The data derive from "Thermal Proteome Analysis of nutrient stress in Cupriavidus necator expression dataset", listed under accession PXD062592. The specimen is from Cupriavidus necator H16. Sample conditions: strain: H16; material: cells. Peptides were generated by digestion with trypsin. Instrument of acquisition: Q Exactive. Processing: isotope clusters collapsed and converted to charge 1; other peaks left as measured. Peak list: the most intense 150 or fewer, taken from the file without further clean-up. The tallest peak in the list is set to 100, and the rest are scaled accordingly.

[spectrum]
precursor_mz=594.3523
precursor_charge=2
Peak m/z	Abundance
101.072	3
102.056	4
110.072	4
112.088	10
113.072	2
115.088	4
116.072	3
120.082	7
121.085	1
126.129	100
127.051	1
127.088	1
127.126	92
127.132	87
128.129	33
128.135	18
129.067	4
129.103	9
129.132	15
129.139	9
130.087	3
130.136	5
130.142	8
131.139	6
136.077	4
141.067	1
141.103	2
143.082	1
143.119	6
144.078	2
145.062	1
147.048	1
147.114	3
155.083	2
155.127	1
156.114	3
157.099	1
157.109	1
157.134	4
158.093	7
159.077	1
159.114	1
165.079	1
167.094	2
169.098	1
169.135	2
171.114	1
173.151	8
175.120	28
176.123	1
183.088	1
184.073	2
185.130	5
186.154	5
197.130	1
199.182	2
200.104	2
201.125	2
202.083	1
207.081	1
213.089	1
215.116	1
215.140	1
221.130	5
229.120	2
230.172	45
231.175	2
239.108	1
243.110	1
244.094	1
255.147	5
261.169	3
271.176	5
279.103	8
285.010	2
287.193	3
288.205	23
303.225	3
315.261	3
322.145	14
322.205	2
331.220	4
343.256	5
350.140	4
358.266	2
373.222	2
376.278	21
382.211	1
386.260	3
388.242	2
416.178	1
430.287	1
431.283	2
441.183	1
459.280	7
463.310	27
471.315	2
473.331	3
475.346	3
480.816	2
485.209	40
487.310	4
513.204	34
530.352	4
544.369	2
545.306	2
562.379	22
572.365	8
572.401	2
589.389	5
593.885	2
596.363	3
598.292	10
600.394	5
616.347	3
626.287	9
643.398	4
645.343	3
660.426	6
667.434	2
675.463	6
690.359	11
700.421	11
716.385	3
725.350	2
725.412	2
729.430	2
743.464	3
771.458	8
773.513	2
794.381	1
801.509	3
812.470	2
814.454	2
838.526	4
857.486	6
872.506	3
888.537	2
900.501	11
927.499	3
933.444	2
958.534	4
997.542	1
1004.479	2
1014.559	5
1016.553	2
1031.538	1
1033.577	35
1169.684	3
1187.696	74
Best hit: (tmt)-TGALAGAELR
Posterior probability: 0.99
Formula: C48[13C]4H91N14[15N]O16
Calculated mass: 1186.6873 Da
Mass error: +2.3 ppm
Intensity explained: 57%
Cleavages seen: 9 of 9
Protein: D-3-phosphoglycerate dehydrogenase (serA4, Q0K308)
Location: 34-43
Organism: Cupriavidus necator
Precursor neutral mass: 1186.690 Da
Residues whose order the peaks leave open: none
Explained peaks:
102.056,E immonium
112.088,R-NH3 immonium
126.129,tag reporter
127.126,tag reporter
127.132,tag reporter
128.129,tag reporter
128.135,tag reporter
129.132,tag reporter
129.139,tag reporter
130.136,tag reporter
130.142,tag reporter
131.139,tag reporter
157.109,y1-H2O
158.093,y1-NH3
175.120,y1
176.123,y1 M+1
230.172,intact tag
231.175,intact tag M+1
271.176,y2-NH3
288.205,y2
303.225,a1
331.220,b1
388.242,b2
431.283,a3
459.280,b3
544.369,a4
545.306,y5
572.365,b4
616.347,y6
643.398,b5
700.421,b6
729.430,y7
743.464,a7
771.458,b7
857.486,y9
872.506,a8
900.501,b8
1187.696,prec